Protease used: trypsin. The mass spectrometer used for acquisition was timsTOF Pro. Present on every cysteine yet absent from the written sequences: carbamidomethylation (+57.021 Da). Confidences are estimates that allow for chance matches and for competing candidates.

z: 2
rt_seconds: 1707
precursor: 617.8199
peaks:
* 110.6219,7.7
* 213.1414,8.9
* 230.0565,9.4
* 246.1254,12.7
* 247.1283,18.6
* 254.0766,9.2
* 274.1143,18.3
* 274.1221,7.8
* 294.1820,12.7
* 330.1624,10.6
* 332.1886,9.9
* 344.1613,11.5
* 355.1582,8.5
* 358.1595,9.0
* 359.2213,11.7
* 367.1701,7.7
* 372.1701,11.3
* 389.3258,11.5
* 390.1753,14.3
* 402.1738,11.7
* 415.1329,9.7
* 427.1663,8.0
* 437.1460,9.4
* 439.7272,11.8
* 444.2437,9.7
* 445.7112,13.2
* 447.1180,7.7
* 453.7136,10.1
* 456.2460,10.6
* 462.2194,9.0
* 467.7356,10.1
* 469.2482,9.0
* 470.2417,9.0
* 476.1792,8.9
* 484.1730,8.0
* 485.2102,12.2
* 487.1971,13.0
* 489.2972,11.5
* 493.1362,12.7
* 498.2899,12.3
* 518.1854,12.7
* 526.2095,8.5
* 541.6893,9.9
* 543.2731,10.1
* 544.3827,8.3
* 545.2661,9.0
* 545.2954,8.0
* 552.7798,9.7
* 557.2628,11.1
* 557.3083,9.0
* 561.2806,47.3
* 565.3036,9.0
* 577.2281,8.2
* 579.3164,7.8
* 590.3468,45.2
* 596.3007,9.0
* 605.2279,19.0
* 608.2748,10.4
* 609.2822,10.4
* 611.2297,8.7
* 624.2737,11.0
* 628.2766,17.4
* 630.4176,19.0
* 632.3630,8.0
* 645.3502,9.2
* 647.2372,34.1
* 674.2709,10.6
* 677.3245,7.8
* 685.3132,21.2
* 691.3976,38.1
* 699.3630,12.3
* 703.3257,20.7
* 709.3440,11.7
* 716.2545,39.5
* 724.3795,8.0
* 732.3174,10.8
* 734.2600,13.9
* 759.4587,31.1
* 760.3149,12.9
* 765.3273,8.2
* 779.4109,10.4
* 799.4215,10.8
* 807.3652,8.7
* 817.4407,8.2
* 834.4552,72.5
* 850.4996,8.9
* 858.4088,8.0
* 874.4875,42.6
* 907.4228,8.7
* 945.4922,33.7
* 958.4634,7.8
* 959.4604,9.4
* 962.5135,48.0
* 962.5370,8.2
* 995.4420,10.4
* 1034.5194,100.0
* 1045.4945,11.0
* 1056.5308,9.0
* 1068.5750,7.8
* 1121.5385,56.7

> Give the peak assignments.
internal DEL = 358.16, b4 = 476.18, y9 2+ = 561.28, a5 = 577.23, b5 = 605.23, y5 = 630.42, y6 = 759.46, y7 = 874.49, y8 = 1034.52, y9 = 1121.54

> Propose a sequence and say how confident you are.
{"LSCDELELKK": "99%"}

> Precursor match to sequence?
Referenced to the computed m/z of 617.8210, the error is -1.8 ppm.

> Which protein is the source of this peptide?
Complement component 4 (A0A8C1ZHZ7, Cyprinus carpio), residues 1624 to 1633 (not unique: other genes encoding it, 7).

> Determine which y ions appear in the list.
y5, y6, y7, y8 and y9.